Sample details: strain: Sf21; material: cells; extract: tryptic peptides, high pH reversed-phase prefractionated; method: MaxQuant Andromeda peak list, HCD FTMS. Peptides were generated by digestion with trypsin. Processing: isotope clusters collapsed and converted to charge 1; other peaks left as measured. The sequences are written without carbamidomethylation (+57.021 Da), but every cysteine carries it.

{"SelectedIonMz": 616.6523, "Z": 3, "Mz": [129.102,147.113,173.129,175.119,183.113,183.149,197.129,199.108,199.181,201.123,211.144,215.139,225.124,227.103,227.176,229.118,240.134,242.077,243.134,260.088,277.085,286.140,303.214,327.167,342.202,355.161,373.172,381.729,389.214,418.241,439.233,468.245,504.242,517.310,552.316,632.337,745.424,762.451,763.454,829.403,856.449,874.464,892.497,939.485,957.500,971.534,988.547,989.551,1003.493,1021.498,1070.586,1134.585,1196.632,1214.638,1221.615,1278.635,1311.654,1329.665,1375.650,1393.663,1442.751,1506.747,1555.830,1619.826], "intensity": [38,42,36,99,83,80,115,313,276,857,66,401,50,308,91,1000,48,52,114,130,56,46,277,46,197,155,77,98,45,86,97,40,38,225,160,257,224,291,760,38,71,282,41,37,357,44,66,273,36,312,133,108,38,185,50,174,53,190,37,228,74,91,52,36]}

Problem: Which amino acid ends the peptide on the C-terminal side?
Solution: Lysine, i.e. K.

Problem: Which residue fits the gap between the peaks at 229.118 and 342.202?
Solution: Taking the difference yields 113.084, in agreement with leucine or isoleucine (L/I), residue mass 113.084.

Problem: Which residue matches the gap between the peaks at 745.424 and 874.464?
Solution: It works out to 129.040, which fits glutamate (E) (residue mass 129.043).

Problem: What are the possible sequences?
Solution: VELLDGSIM[Oxidation]ELDVDRK
Reliability: 99%

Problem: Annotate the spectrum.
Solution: 147.113 -> y1 | 303.214 -> y2 | 418.241 -> y3 | 517.310 -> y4 | 632.337 -> y5 | 745.424 -> y6 | 874.464 -> y7 | 1021.498 -> y8 | 1134.585 -> y9 | 1221.615 -> y10 | 1278.635 -> y11 | 1393.663 -> y12 | 1506.747 -> y13 | 1619.826 -> y14 | 229.118 -> b2 | 342.202 -> b3 | 129.102 -> y1-H2O | 856.449 -> y7-H2O | 957.500 -> y8-CH4SO | 1003.493 -> y8-H2O | 1070.586 -> y9-CH4SO | 1214.638 -> y11-CH4SO | 1329.665 -> y12-CH4SO | 1375.650 -> y12-H2O | 1442.751 -> y13-CH4SO | 1555.830 -> y14-CH4SO | 201.123 -> a2 | 199.181 -> int. LL-CO | 215.139 -> int. EL-CO | 225.124 -> int. EL-H2O | 227.176 -> int. LL | 242.077 -> int. DGS-H2O | 243.134 -> int. EL | 260.088 -> int. DGS | 277.085 -> int. M[Oxidation]E | 286.140 -> int. LDG | 373.172 -> int. LDGS

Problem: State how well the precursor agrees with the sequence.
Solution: Theory gives m/z 616.6522; the error is then +0.2 ppm.

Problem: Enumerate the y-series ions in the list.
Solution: y1, y2, y3, y4, y5, y6, y7, y8, y9, y10, y11, y12, y13 and y14.

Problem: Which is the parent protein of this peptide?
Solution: Protein 4.1 homolog isoform X1 (LOC118277426, A0A9R0DGM8, Spodoptera frugiperda), residues 32 to 47; it is shared, with other genes numbering 1.